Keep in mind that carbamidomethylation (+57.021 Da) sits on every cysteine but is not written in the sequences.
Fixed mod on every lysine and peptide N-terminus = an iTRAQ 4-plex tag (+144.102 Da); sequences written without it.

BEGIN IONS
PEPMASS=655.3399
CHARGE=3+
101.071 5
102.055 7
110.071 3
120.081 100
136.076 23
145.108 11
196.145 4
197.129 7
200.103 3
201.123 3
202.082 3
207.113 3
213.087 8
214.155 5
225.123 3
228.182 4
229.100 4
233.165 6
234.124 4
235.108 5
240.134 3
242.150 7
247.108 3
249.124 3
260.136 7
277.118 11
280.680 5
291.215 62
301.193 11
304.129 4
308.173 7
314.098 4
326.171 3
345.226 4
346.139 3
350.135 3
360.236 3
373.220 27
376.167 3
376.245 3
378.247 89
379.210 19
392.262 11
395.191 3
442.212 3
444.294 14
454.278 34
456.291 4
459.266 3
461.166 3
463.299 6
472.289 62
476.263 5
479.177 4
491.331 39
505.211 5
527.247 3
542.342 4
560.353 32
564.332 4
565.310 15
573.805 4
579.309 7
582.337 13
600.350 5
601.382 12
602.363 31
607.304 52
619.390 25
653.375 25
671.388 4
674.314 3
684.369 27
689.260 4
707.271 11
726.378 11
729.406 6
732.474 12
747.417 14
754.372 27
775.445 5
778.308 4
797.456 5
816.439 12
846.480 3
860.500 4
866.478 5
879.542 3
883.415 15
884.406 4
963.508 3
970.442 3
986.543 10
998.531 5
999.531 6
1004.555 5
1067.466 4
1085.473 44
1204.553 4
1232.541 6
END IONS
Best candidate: YAPMFESDFIQISK
ID confidence: near certain
Could also be: -
Cleavages seen: 13 of 13 | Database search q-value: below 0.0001 | Protein: Golgi-associated RAB2B interactor protein 3 (Garin3, Q5STT6) | Residues: 50-63 | Organism: Mus musculus
Fragment annotation:
291.215,y1
378.247,y2
491.331,y3
619.390,y4
732.474,y5
879.542,y6
308.173,b1
379.210,b2
476.263,b3
607.304,b4
754.372,b5
883.415,b6
970.442,b7
1085.473,b8
1232.541,b9
360.236,y2-H2O
601.382,y4-H2O
602.363,y4-NH3
301.193,y4-H2O++
1067.466,b8-H2O
579.309,a4
726.378,a5
1204.553,a9
201.123,int. IS
214.155,int. IQ-CO
229.100,int. PM
242.150,int. IQ
249.124,int. FE-CO
277.118,int. FE
350.135,int. SDF
376.167,int. PMF
479.177,int. FESD
505.211,int. PMFE
707.271,int. PMFESD
101.071,imm. Q
102.055,imm. E
120.081,imm. F
136.076,imm. Y
145.108,tag ion

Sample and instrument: Sampled organism(s): Mus musculus. Experimental condition: material: sperm; itraq mix: Cmtm4 knockout and wild type. Digestion protease: trypsin. Run on Q Exactive.